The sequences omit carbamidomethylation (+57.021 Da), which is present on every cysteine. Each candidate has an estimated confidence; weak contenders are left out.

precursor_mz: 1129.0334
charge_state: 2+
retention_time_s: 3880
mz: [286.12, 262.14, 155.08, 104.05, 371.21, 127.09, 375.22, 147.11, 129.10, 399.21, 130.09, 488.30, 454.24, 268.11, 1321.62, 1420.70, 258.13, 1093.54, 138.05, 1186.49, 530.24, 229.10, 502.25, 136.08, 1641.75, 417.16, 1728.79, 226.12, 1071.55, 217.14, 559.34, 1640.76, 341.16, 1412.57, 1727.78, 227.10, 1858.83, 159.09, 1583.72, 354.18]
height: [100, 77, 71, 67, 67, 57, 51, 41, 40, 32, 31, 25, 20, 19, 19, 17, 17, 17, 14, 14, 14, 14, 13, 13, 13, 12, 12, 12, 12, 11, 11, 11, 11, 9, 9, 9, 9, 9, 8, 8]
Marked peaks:
| m/z | ion |
|---|---|
| 147.11 | y1 +K |
| 262.14 | y2 +D |
| 375.22 | y3 +I |
| 488.30 | y4 +L |
| 559.34 | y5 +A |
| 1093.54 | y10 |
| 1321.62 | y12 +NN |
| 1420.70 | y13 +V |
| 1858.83 | y17 |
| 155.08 | b2 +GP |
| 286.12 | b3 +M |
| 399.21 | b4 +I |
| 530.24 | b5 +M |
| 1412.57 | b13 |
| 129.10 | y1-H2O |
| 130.09 | y1-NH3 |
| 268.11 | b3-H2O |
| 127.09 | a2 |
| 258.13 | a3 |
| 371.21 | a4 |
| 502.25 | a5 |
| 229.10 | internal-PM |
| 104.05 | immonium M |
| 136.08 | immonium Y |
Hits:
* GPMIMSGYVNNPEATNALIDK with a sodium ion in place of a proton (+21.982 Da) (unlocalised) [0.90]
Precursor neutral mass: 2256.052 Da

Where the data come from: Proteins were digested with trypsin. Fragmentation: HCD; instrument: Q Exactive.